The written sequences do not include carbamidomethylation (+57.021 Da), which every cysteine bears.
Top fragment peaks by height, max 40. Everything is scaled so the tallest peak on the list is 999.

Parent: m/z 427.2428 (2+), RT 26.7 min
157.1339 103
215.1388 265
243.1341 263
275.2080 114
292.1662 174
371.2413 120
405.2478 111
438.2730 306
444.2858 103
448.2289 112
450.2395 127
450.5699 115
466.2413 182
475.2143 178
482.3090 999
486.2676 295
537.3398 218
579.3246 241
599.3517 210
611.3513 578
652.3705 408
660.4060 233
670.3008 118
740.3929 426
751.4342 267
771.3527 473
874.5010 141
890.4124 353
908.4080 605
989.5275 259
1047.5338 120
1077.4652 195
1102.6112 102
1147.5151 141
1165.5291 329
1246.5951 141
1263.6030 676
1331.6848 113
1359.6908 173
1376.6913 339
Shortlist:
1. IEEPPIR | very high, 98%
Elemental formula: C38H64N10O12; Theoretical neutral mass: 852.4705 Da; Share of listed intensity explained: 24%; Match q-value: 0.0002; Taxon: Candida albicans; Measured neutral mass: 852.471 Da; Stretches of unproven order: P4-R7
Peak labels: 482.3090 y4+; 611.3513 y5+; 740.3929 y6+; 243.1341 b2+; 215.1388 a2+
Probably co-isolated: LAWHTSGTYDK, 3+, precursor 426.88. Ions: 670.3008 y6+; 771.3527 y7+; 908.4080 y8+; 1165.5291 y10+

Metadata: Biological source: Candida albicans. The study develops mass spectrometry and bioinformatics pipelines to detect low-level amino acid misincorporation across the Candida albicans proteome. It compares a wild-type strain with an engineered strain that misincorporates leucine at high levels at CUG codons. Each lysate was split into 8 gel fractions, and the fractions were reinjected using exclusion lists. Glass-bead lysis, then 12% SDS-PAGE with 8 gel fractions per lane and in-gel tryptic digestion. C18 nanoLC with a 92 min gradient on a Q Exactive, DDA top-10 HCD. Reinjections used exclusion lists of the most abundant peptides. Recorded for this sample: strain: T0; genotype: wild type; material: cells; medium: YPD; time: exponential phase (OD 1.0-1.5). For digestion, trypsin was used. The data come from Q Exactive.